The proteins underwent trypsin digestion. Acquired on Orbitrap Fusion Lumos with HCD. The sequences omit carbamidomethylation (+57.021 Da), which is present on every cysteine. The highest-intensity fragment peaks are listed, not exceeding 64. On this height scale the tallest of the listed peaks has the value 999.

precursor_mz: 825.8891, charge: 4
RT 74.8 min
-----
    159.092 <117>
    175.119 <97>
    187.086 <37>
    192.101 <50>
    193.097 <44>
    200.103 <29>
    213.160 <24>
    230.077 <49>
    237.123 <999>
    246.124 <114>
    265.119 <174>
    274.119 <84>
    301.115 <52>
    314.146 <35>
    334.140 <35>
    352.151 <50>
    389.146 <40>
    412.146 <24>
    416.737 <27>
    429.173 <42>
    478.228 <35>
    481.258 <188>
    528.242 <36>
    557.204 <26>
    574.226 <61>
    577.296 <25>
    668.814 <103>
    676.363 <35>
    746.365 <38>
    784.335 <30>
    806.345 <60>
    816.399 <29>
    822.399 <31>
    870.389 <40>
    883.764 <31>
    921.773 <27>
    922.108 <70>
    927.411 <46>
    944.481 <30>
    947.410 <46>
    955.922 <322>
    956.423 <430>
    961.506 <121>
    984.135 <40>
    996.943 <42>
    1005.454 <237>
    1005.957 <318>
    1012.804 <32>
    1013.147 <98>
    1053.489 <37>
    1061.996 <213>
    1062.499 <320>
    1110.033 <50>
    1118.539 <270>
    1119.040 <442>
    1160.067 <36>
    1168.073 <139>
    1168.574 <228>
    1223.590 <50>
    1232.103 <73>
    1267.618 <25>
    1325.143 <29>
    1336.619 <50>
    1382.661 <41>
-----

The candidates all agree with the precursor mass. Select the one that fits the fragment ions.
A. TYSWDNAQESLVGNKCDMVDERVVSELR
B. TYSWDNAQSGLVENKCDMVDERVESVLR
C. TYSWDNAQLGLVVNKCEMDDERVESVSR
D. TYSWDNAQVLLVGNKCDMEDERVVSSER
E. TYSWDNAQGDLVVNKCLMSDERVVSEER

Pick D, TYSWDNAQVLLVGNKCDMEDERVVSSER. b and y ions with a match: 9 for A, 9 for B, 16 for C, 23 for D and 11 for E.

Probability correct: 99%
Explained peaks: 159.092 is Imm-W, 175.119 is y1, 200.103 is int(AQ), 213.160 is int(VL), 230.077 is int(DN), 237.123 is a2, 246.124 is int(SW-CO), 265.119 is b2, 274.119 is int(SW), 301.115 is int(DNA), 314.146 is int(NAQ), 334.140 is b3-H2O, 352.151 is b3, 389.146 is int(SWD), 416.737 is y7++, 429.173 is int(DNAQ), 478.228 is y4, 481.258 is y8++, 577.296 is y5, 668.814 is y11++, 676.363 is y6, 806.345 is y13++, 870.389 is y14++, 921.773 is y24+++, 922.108 is y24+++ M+1, 927.411 is y15++, 944.481 is y8-NH3, 947.410 is y16-NH3++, 955.922 is y16++, 956.423 is y16++ M+1, 961.506 is y8, 996.943 is y17-NH3++, 1005.454 is y17++, 1005.957 is y17++ M+1, 1012.804 is y26+++, 1013.147 is y26+++ M+1, 1053.489 is y18-NH3++, 1061.996 is y18++, 1062.499 is y18++ M+1, 1110.033 is y19-NH3++, 1118.539 is y19++, 1119.040 is y19++ M+1, 1168.073 is y20++, 1168.574 is y20++ M+1, 1223.590 is y21-NH3++, 1232.103 is y21++, 1267.618 is y22++, 1336.619 is y11